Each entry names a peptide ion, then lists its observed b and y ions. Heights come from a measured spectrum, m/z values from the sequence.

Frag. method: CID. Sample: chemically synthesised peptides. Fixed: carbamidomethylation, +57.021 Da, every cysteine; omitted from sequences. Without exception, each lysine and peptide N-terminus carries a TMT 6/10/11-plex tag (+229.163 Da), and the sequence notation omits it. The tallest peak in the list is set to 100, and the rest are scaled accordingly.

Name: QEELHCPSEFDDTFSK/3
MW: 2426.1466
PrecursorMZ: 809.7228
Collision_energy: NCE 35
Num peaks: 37
358.229 5 b1
376.276 23 y1
433.732 31 b5(2+)
463.308 53 y2
487.271 10 b2
513.747 81 b6(2+)
544.777 2 y7(2+)
562.274 5 b7(2+)
605.790 14 b8(2+)
609.298 2 y8(2+)
610.376 59 y3
616.314 57 b3
652.814 4 y9(2+)
670.311 61 b9(2+)
701.340 68 y10(2+)
711.424 66 y4
729.398 77 b4
743.845 48 b10(2+)
781.356 68 y11(2+)
801.359 76 b11(2+)
826.451 57 y5
849.885 13 y12(2+)
858.872 100 b12(2+)
866.457 84 b5
906.427 33 y13(2+)
909.396 34 b13(2+)
941.478 48 y6
970.949 5 y14(2+)
982.930 32 b14(2+)
1026.488 91 b6
1035.470 3 y15(2+)
1088.546 50 y7
1217.589 13 y8
1304.621 8 y9
1339.615 1 b9
1401.674 66 y10
1561.704 7 y11

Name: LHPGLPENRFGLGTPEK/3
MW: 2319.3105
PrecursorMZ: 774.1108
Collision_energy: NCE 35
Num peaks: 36
301.689 1 y3(2+)
343.254 30 b1
376.276 13 y1
480.313 46 b2
505.318 1 y2
544.309 1 b8(2+)
577.366 1 b3
602.371 23 y3
617.361 4 y9(2+)
622.359 8 b9(2+)
634.387 2 b4
674.383 71 y10(2+)
695.893 5 b10(2+)
703.419 5 y4
724.404 5 b11(2+)
738.904 2 y11(2+)
747.471 14 b5
760.440 6 y5
787.430 13 y12(2+)
809.457 2 b13(2+)
844.524 8 b6
859.981 6 b14(2+)
872.483 26 y14(2+)
873.524 5 y6
908.507 1 b15(2+)
921.010 100 y15(2+)
930.546 5 y7
973.567 33 b7
989.539 46 y16(2+)
1077.614 6 y8
1087.610 1 b8
1347.758 2 y10
1390.779 2 b10
1573.854 2 y12
1686.938 2 y13
1743.959 1 y14

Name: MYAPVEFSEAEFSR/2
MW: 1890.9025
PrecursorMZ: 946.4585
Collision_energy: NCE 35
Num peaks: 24
361.211 26 b1
409.219 8 y3
524.274 51 b2
538.262 2 y4
595.311 53 b3
609.299 21 y5
692.364 3 b4
738.342 3 y6
791.432 14 b5
825.374 7 y7
920.475 26 b6
972.442 25 y8
1067.543 10 b7
1101.485 12 y9
1154.575 5 b8
1200.553 5 y10
1283.618 12 b9
1297.606 100 y11
1354.655 5 b10
1368.643 33 y12
1483.698 10 b11
1531.706 32 y13
1630.766 2 b12
1717.798 4 b13

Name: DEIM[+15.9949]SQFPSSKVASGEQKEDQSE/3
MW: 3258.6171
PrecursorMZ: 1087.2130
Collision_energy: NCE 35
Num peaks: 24
345.197 33 b1
474.240 50 b2
587.324 50 b3
821.391 17 b5
862.950 33 b11(2+)
912.484 83 b12(2+)
947.002 50 y13(2+)
948.003 50 b13(2+)
949.450 50 b6
964.478 33 y6
990.518 33 y14(2+)
991.519 33 b14(2+)
1034.034 50 y15(2+)
1092.537 17 y7
1096.518 17 b7
1156.094 100 y17(2+)
1263.640 67 y19(2+)
1278.601 50 y9
1337.158 33 y20(2+)
1365.633 67 y10
1393.700 33 y21(2+)
1436.670 67 y11
1458.221 50 y22(2+)
1535.739 33 y12